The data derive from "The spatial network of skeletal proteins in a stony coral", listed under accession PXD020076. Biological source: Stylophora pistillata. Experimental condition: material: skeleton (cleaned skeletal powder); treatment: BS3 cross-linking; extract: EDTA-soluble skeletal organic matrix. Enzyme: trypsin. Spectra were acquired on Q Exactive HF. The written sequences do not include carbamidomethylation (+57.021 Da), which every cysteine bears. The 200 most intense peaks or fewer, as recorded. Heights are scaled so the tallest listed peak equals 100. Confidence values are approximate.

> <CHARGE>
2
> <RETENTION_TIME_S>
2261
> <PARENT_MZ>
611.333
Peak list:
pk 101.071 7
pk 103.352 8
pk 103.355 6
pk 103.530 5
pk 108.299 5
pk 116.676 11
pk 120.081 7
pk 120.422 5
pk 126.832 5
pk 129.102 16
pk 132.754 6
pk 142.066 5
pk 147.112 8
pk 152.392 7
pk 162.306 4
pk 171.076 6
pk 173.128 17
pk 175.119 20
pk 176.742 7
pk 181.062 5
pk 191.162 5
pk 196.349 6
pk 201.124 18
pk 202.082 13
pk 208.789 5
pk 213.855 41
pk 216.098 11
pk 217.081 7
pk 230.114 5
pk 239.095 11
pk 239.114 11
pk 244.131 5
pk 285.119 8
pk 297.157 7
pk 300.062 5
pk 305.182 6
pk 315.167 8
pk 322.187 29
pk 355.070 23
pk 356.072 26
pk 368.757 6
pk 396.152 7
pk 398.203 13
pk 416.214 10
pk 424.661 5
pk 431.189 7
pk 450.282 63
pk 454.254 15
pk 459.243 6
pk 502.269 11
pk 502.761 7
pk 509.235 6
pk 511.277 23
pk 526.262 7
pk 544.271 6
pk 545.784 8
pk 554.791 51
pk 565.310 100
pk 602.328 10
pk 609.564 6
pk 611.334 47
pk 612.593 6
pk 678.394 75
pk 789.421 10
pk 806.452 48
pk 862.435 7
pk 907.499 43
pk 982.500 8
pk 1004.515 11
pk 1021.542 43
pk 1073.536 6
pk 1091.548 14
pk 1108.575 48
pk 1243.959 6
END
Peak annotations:
- 175.119: y1 +R
- 322.187: y2 +F
- 450.282: y3 +K
- 565.310: y4 +N(deam)
- 678.394: y5 +L
- 806.452: y6 +Q
- 907.499: y7 +T
- 454.254: y7^2
- 1021.542: y8 +N
- 511.277: y8^2
- 1108.575: y9 +S
- 554.791: y9^2
- 201.124: b2 +IS
- 315.167: b3 +N
- 416.214: b4 +T
- 544.271: b5 +Q
- 789.421: y6-17
- 1004.515: y8-17
- 502.269: y8-18^2
- 502.761: y8-17^2
- 1091.548: y9-17
- 545.784: y9-18^2
- 297.157: b3-18
- 398.203: b4-18
- 526.262: b5-18
- 173.128: a2
- 602.328: parent-18^2
- 611.334: parent^2
- 202.082: int(SN)
- 216.098: int(NT)
- 230.114: int(TQ)
- 244.131: int(N(deam)K)
- 431.189: int(SNTQ)
- 101.071: Q immonium
- 120.081: F immonium
Best match: ISNTQLN(deam)KFR (confidence 0.99)
Modified residues: deamidation on N7 | Chemical formula: C53H88N16O17 | Share of listed intensity explained: 71% | Cleavages seen: 9 of 9 | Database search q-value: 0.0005 | Measured neutral mass: 1220.651 Da | Residues whose order the peaks leave open: none